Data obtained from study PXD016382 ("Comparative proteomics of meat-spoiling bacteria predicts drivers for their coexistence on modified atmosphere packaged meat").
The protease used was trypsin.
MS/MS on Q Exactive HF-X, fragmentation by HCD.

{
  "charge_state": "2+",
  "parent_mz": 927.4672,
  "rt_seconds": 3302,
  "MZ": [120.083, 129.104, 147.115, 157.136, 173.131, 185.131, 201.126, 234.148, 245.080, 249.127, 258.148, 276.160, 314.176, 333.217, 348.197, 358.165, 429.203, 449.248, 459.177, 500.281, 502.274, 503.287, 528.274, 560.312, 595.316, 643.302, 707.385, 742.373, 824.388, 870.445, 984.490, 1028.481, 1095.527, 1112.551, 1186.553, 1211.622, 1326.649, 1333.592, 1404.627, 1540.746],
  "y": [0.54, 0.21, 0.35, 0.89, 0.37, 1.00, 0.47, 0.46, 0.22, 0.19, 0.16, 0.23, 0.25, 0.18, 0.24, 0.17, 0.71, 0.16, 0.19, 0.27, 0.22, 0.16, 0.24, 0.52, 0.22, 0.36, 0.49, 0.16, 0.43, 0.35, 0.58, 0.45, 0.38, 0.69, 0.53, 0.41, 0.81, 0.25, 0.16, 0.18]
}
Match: ALEDVDVQNYFGNIEK, high, 99%
Chemical formula: C82H124N20O29; Calculated mass: 1852.8843 Da; Error: +19.2 ppm; Backbone bonds with an ion: 13 of 15; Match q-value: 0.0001; Organism: Carnobacterium maltaromaticum; Measured neutral mass: 1852.920 Da; Residues the ladder does not order: A1-L2, N13-I14
Peak assignments:
147.115,y1 +K
276.160,y2 +E
503.287,y4 +NI
560.312,y5 +G
707.385,y6 +F
870.445,y7 +Y
984.490,y8 +N
1112.551,y9 +Q
1211.622,y10 +V
1326.649,y11 +D
1540.746,y13 +DV
185.131,b2 +AL
314.176,b3 +E
429.203,b4 +D
528.274,b5 +V
643.302,b6 +D
742.373,b7 +V
129.104,y1-H2O
258.148,y2-H2O
1095.527,y9-NH3
157.136,a2
500.281,a5
245.080,internal-ED
358.165,internal-LED
459.177,internal-EDVD
120.083,imm(F)
Likely also present: SLFTAM(ox)GTGFGGDFDVSK [z=2] - b2 201.126, y2 234.148, y3 333.217, b3 348.197, b4 449.248, y5 595.316, y8 824.388, y10 1028.481, y12 1186.553, y13 1333.592, y14 1404.627